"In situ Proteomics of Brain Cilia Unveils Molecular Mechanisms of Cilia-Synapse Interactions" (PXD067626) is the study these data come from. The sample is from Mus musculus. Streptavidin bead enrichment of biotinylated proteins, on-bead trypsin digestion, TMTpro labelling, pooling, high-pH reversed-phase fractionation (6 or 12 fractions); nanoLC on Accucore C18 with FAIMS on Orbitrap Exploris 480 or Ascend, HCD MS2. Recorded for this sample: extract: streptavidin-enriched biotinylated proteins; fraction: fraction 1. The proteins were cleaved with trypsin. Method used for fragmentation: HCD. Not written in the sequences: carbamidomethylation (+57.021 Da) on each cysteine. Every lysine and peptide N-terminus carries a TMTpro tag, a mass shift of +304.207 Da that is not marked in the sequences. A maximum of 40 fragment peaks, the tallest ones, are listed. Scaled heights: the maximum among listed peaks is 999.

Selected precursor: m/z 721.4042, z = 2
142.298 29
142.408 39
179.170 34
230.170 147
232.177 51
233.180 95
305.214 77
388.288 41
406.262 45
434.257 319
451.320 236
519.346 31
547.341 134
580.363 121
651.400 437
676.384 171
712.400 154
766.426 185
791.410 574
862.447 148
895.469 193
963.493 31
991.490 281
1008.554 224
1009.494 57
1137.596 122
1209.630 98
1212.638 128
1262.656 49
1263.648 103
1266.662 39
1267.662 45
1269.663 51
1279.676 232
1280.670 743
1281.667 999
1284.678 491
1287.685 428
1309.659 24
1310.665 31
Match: ELEDAEK
Conf.: 0.70
Alternative assignments: EIEDAEK, probability 0.30
Mass alone cannot separate the I and L versions.
Explained peaks, assuming the first: [(791.410, "b4+"), (651.400, "y3+"), (434.257, "b1+"), (991.490, "b6+"), (451.320, "y1+"), (1008.554, "y6+"), (895.469, "y5+"), (766.426, "y4+"), (676.384, "b3+"), (712.400, "precursor-H2O++"), (862.447, "b5+"), (547.341, "b2+"), (580.363, "y2+"), (305.214, "tag ion"), (406.262, "a1+"), (519.346, "a2+"), (963.493, "a6+")]